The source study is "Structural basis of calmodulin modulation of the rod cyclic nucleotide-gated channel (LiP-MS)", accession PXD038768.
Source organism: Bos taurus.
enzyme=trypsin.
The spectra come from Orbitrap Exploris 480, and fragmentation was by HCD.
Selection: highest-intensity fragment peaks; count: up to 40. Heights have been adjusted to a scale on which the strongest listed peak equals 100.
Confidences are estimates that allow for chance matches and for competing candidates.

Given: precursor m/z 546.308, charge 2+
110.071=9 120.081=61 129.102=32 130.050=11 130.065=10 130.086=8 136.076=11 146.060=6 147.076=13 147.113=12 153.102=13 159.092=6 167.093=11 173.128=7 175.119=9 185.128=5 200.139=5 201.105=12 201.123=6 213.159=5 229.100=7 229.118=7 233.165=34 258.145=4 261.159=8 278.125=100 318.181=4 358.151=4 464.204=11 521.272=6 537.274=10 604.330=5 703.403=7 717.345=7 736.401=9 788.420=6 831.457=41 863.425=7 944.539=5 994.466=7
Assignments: y1 = 147.113, y5 = 604.330, y6 = 703.403, y8 = 831.457, y9 = 944.539, b2 = 261.159, b3 = 318.181, y1-H2O = 129.102, y1-NH3 = 130.086, a2 = 233.165, imm(F) = 120.081
Candidate peptides:
#1 FLGAVEEAKK [99%]
Mods: none
Theoretical neutral mass: 1090.6023 Da
Intensity explained: 40%
Cleavages seen: 6 of 9
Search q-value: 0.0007